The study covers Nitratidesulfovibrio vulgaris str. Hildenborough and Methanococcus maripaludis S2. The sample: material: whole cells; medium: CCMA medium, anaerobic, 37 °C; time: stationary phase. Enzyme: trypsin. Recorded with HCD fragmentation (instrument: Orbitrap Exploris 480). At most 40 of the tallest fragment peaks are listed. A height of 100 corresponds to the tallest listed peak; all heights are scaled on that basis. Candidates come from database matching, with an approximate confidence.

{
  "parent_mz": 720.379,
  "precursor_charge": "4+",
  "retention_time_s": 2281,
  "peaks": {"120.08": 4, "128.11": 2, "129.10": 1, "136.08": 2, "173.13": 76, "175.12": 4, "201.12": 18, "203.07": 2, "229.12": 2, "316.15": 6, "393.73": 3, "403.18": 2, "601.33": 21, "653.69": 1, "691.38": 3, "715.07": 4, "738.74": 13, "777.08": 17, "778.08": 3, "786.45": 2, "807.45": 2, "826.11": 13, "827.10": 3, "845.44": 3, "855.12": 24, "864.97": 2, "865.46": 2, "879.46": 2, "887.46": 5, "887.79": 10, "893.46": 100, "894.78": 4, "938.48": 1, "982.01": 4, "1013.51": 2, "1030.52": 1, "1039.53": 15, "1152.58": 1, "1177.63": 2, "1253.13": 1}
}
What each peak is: 175.12 (y1), 601.33 (y5), 1030.52 (y9), 845.44 (y16^2+), 653.69 (y18^3+), 691.38 (y19^3+), 715.07 (y20^3+), 738.74 (y21^3+), 777.08 (y22^3+), 826.11 (y23^3+), 855.12 (y24^3+), 893.46 (y25^3+), 201.12 (b2), 316.15 (b3), 403.18 (b4), 1013.51 (y9-NH3), 173.13 (a2), 203.07 (int DS), 229.12 (int ID), 120.08 (Imm-F)
Ranking:
* SIDSFDAALLRGEGAFVVSARDPETVR - 90%
Molecular formula: C125H200N36O42
Monoisotopic mass: 2877.4621 Da
Share of listed intensity explained: 82%
Backbone bonds with an ion: 12 of 26
Source protein: Glu/Leu/Phe/Val dehydrogenase family protein (DVU_0964, Q72DG5)
Neutral mass: 2877.487 Da